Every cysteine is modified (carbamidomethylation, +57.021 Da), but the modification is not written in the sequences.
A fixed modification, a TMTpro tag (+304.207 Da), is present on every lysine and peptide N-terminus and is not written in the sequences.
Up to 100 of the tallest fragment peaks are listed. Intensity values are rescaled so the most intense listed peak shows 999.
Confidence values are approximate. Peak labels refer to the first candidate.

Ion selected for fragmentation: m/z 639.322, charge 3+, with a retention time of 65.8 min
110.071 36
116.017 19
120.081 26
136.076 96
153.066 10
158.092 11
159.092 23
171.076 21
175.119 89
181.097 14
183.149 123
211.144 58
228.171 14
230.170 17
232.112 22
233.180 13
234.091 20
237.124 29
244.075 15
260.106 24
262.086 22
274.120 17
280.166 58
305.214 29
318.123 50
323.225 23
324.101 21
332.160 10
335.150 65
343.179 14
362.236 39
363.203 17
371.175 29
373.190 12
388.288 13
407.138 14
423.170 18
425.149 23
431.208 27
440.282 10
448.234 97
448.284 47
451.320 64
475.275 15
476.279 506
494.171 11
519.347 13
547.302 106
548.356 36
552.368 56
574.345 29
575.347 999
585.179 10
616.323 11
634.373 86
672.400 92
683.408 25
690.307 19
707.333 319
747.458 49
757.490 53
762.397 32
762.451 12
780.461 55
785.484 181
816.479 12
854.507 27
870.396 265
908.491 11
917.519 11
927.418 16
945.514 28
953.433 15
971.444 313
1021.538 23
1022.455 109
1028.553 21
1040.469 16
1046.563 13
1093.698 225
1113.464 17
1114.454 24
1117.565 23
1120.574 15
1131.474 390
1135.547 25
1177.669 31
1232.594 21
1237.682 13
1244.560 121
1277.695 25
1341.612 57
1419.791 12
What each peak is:
575.347	b3+
476.279	b2+
1131.474	y8+
707.333	y5+
971.444	y7+
870.396	y6+
785.484	b5+
183.149	internal PL-CO
1244.560	y9+
547.302	y4+
448.234	y3+
136.076	Imm-Y
672.400	b4+
175.119	y1+
335.150	y2+
211.144	internal PL
1341.612	y10+
757.490	a5+
318.123	y2-NH3+
448.284	a2+
362.236	b1+
371.175	internal PLC
305.214	intact tag
945.514	b6+
431.208	y3-NH3+
260.106	internal CV
1114.454	y8-NH3+
425.149	internal CTY
262.086	internal CT
232.112	internal CV-CO
324.101	internal YC
1028.553	b7-H2O+
234.091	internal CT-CO
690.307	y5-NH3+
423.170	internal YCV
274.120	internal LC
1113.464	y8-H2O+
953.433	y7-H2O+
244.075	internal CT-H2O
407.138	internal CTY-H2O
1046.563	b7+
373.190	internal CVI
917.519	a6+
158.092	y1-NH3+
585.179	internal CTYC
Plausible peptides:
- GNVPLCTYCVICR (very high)
Modified residues: only the fixed ones | Elemental formula: C75[13C]7H135N21[15N]2O23S3 | Bonds covered: 12 of 12 | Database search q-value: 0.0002 | Order not shown by the fragments: none

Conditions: The sample material stems from Rattus norvegicus. For digestion, trypsin was used. The instrument in this experiment was Q Exactive HF.